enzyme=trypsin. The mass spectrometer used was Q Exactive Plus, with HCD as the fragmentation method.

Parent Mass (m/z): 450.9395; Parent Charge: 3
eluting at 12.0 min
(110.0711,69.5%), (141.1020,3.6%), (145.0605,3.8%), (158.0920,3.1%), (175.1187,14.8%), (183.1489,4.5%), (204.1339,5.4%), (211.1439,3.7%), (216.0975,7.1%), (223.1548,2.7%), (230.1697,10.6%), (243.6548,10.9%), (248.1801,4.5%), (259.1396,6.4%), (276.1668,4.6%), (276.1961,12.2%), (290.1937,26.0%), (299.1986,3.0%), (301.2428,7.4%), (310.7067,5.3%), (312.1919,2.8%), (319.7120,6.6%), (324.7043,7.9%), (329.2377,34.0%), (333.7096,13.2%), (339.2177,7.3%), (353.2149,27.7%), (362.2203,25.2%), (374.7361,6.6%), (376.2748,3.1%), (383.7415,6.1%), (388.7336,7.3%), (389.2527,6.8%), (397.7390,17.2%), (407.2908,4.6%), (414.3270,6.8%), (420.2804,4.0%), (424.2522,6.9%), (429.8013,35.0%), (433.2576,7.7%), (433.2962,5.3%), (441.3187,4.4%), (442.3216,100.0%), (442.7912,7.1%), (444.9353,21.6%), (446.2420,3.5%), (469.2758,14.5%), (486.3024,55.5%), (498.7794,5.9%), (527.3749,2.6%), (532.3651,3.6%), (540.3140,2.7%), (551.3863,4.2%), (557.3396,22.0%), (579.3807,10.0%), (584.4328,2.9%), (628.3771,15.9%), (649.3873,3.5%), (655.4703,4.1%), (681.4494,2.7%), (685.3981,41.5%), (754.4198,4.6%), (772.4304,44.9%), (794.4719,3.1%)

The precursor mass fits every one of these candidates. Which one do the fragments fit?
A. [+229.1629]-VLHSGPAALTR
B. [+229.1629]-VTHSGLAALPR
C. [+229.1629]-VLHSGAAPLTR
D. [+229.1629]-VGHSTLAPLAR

(C)
Counting the matched b and y ions gives 12 for A, 3 for B, 18 for C and 2 for D.

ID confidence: very strong, 99%
Assigned peaks: H immonium 110.07, int SG 145.06, y1-NH3 158.09, y1 175.12, int PL-CO 183.15, int PL 211.14, int SGA 216.10, intact tag 230.17, y4++ 243.65, y2-NH3 259.14, y2 276.17, b3++ 290.19, a1 301.24, int PLT 312.19, b4-H2O++ 324.70, b1 329.24, b4++ 333.71, b5-H2O++ 353.21, b5++ 362.22, b6-H2O++ 388.73, y3 389.25, b6++ 397.74, a2 414.33, b7-H2O++ 424.25, b7++ 433.26, b2 442.32, precursor-H2O+++ 444.94, y9-H2O++ 446.24, y4-NH3 469.28, y4 486.30, y5-NH3 540.31, a3 551.39, y5 557.34, b3 579.38, y6 628.38, y7 685.40, y8-H2O 754.42, y8 772.43, b6 794.47